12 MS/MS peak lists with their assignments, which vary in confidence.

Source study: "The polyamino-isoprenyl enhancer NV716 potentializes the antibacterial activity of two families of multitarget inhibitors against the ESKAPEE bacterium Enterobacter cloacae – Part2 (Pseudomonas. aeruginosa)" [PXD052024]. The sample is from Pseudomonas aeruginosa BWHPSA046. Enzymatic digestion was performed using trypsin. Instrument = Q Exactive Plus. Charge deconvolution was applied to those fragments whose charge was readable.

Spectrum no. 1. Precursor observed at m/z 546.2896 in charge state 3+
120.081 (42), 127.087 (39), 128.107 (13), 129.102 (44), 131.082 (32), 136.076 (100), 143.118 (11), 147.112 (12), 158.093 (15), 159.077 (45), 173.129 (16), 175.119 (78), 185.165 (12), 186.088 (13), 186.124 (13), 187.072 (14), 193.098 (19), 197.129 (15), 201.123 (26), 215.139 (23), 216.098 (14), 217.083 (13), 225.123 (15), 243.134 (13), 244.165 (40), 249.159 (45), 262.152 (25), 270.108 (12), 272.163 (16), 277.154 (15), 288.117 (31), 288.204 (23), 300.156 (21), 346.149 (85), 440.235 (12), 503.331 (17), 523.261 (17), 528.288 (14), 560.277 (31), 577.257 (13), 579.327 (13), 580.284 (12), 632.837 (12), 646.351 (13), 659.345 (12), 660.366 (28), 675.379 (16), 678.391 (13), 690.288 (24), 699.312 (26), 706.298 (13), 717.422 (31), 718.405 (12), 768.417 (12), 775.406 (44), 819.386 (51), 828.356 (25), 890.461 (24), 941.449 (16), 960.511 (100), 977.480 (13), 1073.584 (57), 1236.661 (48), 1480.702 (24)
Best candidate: TGELYIGKEE(cam)ATLR
How sure: 70%
Fragment assignments: {"175.119": "y1 +R", "288.204": "y2 +L", "646.351": "y5 +E(cam)AT", "775.406": "y6 +E", "960.511": "y8 +GK", "1073.584": "y9 +I", "1236.661": "y10 +Y", "675.379": "y11++ +L", "768.417": "y13++ +GE", "159.077": "b2 +TG", "288.117": "b3 +E", "158.093": "y1-NH3", "186.124": "y3-H2O++", "270.108": "b3-H2O", "659.345": "b6-H2O", "580.284": "b10-H2O++", "131.082": "a2", "300.156": "int GEL", "136.076": "imm Y"}

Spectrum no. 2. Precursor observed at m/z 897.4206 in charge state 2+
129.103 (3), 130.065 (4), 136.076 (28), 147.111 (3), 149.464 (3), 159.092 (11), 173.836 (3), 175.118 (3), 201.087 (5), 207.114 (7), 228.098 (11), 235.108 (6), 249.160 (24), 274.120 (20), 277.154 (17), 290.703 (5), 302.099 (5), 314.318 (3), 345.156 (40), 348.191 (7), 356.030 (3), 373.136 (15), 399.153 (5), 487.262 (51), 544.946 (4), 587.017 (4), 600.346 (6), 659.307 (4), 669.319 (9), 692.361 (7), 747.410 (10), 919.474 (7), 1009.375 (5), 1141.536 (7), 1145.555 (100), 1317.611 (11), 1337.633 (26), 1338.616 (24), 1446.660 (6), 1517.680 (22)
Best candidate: LYAED(cam)PEGDFLPASGR
How sure: 75%
Fragment assignments: {"175.118": "y1 +R", "487.262": "y5", "600.346": "y6 +L", "747.410": "y7 +F", "919.474": "y9 +GD", "1145.555": "y11 +PE", "1317.611": "y12 +D(cam)", "659.307": "y12++", "1446.660": "y13 +E", "1517.680": "y14 +A", "277.154": "b2 +LY", "348.191": "b3 +A", "249.160": "a2", "201.087": "int AE", "207.114": "int YA-CO", "235.108": "int YA", "302.099": "int ED(cam)", "373.136": "int AED(cam)", "399.153": "int ED(cam)P", "136.076": "imm Y"}

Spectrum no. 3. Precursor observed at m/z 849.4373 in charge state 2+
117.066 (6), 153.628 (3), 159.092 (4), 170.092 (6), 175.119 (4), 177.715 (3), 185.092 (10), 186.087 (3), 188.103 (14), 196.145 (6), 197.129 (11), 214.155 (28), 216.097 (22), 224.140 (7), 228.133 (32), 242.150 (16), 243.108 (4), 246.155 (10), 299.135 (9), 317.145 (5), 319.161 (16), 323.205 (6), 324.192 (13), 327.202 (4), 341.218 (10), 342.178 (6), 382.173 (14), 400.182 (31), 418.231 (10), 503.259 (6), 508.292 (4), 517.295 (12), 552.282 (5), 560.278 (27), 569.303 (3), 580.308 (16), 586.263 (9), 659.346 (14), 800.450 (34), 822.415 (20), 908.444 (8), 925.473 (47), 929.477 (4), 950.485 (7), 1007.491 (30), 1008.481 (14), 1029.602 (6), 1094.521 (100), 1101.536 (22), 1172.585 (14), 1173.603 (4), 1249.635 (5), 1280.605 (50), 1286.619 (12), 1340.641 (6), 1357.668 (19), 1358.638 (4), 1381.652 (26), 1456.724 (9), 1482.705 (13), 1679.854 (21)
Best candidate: QIVANAGDEPSVVVD(cam)K
How sure: 75%
Fragment assignments: {"319.161": "y2 +D(cam)K", "418.231": "y3 +V", "517.295": "y4 +V", "800.450": "y7 +PSV", "929.477": "y8 +E", "1101.536": "y10 +GD", "1172.585": "y11 +A", "1286.619": "y12 +N", "1357.668": "y13 +A", "1456.724": "y14 +V", "242.150": "b2 +QI", "341.218": "b3 +V", "1340.641": "y13-NH3", "224.140": "b2-H2O", "323.205": "b3-H2O", "324.192": "b3-NH3", "508.292": "b5-H2O", "580.308": "b6-NH3", "214.155": "a2", "243.108": "int NAG"}

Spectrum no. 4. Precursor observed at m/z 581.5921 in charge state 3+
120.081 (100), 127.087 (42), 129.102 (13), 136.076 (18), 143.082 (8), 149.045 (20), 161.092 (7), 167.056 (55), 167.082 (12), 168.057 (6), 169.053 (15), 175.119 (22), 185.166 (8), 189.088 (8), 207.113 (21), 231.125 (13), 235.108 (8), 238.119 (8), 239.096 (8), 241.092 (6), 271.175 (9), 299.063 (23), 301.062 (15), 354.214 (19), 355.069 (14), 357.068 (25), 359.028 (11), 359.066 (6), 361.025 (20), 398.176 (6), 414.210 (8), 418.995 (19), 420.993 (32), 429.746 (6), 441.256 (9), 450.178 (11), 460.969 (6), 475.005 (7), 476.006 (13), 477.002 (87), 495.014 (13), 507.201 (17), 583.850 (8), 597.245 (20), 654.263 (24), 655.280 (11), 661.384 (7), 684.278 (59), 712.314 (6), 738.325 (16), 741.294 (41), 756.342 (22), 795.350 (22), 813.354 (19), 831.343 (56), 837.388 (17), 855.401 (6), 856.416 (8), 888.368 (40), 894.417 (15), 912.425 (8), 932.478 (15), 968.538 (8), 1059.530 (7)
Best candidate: AAM(ox)H(cam)LDTVFSFC(cam)DR
How sure: 45%
Could also be: AAM(ox)HLD(cam)TVFSFC(cam)DR, 25%
The fragments leave the site open.
Fragment assignments under the best match: {"175.119": "y1 +R", "450.178": "y3 +C(cam)D", "597.245": "y4 +F", "684.278": "y5 +S", "831.343": "y6 +F", "143.082": "b2 +AA", "712.314": "b6", "813.354": "b7 +T", "912.425": "b8 +V", "795.350": "b7-H2O", "398.176": "b7-H2O++", "894.417": "b8-H2O", "120.081": "imm F"}

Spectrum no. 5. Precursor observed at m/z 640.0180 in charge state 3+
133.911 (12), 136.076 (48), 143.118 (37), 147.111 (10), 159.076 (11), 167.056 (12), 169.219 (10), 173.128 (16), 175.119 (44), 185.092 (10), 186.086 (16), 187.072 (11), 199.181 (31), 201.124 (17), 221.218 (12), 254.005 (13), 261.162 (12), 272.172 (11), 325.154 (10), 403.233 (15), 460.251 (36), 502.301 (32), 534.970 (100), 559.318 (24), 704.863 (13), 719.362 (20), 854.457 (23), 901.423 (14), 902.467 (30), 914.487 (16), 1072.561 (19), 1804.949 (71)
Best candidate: IPSVLHAQGLDDIVVE(cam)R
How sure: 40%
Could also be: IPSVLHAQGLDD(cam)IVVER, 15%; IPSVLHAQGLD(cam)DIVVER, 15%
The fragments leave the site open.
Fragment assignments under the best match: {"175.119": "y1 +R", "460.251": "y3 +VE(cam)", "559.318": "y4 +V", "902.467": "y7 +DDI", "1072.561": "y9 +GL", "704.863": "y12++ +HAQ", "854.457": "y15++ +SVL", "1804.949": "y16 +P"}

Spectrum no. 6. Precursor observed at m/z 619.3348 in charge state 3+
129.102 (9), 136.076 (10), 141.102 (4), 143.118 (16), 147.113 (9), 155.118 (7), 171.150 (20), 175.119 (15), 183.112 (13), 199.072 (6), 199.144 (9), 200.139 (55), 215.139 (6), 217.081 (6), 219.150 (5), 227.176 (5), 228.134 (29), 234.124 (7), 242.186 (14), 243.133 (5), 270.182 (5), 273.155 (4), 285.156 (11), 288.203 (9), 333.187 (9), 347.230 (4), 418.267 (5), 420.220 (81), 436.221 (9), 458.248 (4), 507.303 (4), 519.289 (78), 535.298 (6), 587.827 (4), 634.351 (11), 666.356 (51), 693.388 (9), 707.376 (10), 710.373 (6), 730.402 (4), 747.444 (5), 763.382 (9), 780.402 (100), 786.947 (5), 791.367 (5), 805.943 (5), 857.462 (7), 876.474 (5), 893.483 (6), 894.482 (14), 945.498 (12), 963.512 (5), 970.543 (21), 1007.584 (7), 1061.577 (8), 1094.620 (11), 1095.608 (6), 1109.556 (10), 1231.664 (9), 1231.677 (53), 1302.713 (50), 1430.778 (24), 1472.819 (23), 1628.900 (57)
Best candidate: VVTK(carb)YISEINFVSSAR
How sure: 80%
Could also be: (carb)-VVTKYISEINFVSSAR, 10%
The fragments leave the site open.
Fragment assignments under the best match: {"175.119": "y1 +R", "333.187": "y3 +SA", "420.220": "y4 +S", "519.289": "y5 +V", "666.356": "y6 +F", "780.402": "y7 +N", "893.483": "y8 +I", "1109.556": "y10 +SE", "199.144": "b2 +VV", "634.351": "b5 +TK(carb)Y", "747.444": "b6 +I", "963.512": "b8 +SE", "945.498": "b8-H2O", "710.373": "b12-NH3++", "171.150": "a2", "199.072": "int SE-H2O", "200.139": "int IN-CO", "215.139": "int EI-CO", "217.081": "int SE", "228.134": "int IN", "243.133": "int EI", "273.155": "int TK(carb)", "436.221": "int TK(carb)Y", "136.076": "imm Y"}

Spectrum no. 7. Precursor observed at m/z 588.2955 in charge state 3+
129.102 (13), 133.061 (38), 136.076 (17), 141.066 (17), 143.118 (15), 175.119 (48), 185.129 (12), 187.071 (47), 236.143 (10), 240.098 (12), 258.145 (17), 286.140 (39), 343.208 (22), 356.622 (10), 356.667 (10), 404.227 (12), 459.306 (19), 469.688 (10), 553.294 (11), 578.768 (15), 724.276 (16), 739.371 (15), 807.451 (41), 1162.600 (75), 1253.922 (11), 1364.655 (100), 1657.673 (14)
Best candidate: GEVISDGPSNPH(cam)DILR
How sure: 25%
Could also be: GEVISDGPSNPHD(cam)ILR, 15%
The fragments leave the site open.
Fragment assignments under the best match: {"175.119": "y1 +R", "807.451": "y6", "404.227": "y6++", "553.294": "y9++ +PSN", "1162.600": "y10 +G", "1364.655": "y12 +SD", "739.371": "y13++ +I", "187.071": "b2 +GE", "286.140": "b3 +V", "258.145": "a3"}

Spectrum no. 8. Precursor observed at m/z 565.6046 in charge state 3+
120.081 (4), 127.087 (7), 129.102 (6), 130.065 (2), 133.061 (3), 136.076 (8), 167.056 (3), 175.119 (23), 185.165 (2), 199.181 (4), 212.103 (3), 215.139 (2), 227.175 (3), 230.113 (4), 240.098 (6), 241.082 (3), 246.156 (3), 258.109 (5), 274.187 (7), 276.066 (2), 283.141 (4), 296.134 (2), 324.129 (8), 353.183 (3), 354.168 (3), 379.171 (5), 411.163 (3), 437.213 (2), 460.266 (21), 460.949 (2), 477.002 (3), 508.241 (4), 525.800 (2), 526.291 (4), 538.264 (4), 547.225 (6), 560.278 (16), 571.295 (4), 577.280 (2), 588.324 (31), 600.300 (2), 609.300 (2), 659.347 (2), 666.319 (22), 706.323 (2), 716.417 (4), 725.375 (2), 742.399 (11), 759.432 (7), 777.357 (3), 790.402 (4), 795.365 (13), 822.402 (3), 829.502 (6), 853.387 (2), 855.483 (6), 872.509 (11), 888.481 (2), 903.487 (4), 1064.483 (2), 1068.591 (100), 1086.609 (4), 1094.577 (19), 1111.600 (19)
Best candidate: EK(carb)VEASNVEGATFDR
How sure: 75%
Could also be: (carb)-EKVEASNVEGATFDR, 10%
The fragments leave the site open.
Fragment assignments under the best match: {"175.119": "y1 +R", "437.213": "y3 +FD", "538.264": "y4 +T", "609.300": "y5 +A", "666.319": "y6 +G", "795.365": "y7 +E", "600.300": "b5", "777.357": "y7-H2O", "283.141": "b2-H2O", "120.081": "imm F"}

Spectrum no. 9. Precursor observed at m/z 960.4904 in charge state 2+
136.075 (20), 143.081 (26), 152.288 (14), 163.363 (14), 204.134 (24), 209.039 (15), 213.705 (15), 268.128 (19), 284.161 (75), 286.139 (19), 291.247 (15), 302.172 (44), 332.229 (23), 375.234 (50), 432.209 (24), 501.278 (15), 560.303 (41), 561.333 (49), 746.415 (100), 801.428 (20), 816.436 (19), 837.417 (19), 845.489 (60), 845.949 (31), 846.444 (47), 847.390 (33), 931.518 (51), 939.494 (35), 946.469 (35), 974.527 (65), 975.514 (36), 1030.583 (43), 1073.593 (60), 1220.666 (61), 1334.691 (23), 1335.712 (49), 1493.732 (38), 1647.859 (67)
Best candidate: AASPTSANFVEVGQSVK(succ)K
How sure: 85%
Could also be: AASPTSANFVEVGQSVKK(succ), 5%
The fragments leave the site open.
Monoisotopic mass: 1918.9636 Da; Precursor mass error: +1.4 ppm; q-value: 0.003
Fragment assignments under the best match: {"375.234": "y2 +K(succ)K", "561.333": "y4 +SV", "746.415": "y6 +GQ", "845.489": "y7 +V", "974.527": "y8 +E", "1073.593": "y9 +V", "1220.666": "y10 +F", "1334.691": "y11 +N", "845.949": "y15++", "143.081": "b2 +AA", "847.390": "b9", "946.469": "b10 +V", "837.417": "y15-NH3++", "846.444": "y15++ isotope"}

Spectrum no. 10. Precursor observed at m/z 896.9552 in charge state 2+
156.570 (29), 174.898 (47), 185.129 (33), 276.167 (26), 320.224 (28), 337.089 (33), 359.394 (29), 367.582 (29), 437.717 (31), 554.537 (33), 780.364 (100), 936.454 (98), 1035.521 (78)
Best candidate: ALVNNM(ox)VVGVSQGFE(cam)R
How sure: 35%
Fragment assignments: {"780.364": "y6", "936.454": "y8 +GV", "1035.521": "y9 +V", "185.129": "b2 +AL"}

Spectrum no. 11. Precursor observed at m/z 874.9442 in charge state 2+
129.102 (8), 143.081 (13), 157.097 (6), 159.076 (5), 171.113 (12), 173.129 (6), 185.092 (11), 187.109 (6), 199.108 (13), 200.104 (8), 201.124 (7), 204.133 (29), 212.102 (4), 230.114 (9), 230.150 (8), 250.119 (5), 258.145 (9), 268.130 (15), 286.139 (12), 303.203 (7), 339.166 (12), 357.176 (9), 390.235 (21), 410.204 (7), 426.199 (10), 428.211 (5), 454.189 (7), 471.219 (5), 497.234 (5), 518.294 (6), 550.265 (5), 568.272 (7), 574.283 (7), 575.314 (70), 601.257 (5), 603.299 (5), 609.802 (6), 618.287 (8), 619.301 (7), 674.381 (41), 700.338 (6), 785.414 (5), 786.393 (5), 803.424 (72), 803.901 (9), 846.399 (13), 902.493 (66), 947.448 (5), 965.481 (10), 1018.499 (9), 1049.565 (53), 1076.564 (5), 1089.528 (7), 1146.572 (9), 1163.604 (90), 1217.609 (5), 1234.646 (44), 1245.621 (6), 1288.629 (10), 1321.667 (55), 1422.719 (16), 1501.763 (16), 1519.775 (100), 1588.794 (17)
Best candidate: unassigned

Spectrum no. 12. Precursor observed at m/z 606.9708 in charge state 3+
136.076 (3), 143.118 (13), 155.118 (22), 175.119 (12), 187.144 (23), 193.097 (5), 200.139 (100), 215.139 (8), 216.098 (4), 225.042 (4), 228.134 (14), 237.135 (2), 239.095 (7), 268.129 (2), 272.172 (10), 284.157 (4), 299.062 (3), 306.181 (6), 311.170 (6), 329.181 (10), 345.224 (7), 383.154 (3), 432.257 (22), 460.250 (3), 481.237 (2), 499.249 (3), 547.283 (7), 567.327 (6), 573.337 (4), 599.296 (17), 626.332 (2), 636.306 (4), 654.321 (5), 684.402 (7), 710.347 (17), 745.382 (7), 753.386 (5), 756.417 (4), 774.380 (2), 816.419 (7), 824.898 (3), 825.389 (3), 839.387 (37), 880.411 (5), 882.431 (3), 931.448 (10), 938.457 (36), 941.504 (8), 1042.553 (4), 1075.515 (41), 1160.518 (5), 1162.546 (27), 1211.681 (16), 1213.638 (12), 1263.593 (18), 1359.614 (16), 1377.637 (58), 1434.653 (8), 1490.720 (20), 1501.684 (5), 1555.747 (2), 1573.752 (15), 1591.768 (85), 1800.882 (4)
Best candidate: unassigned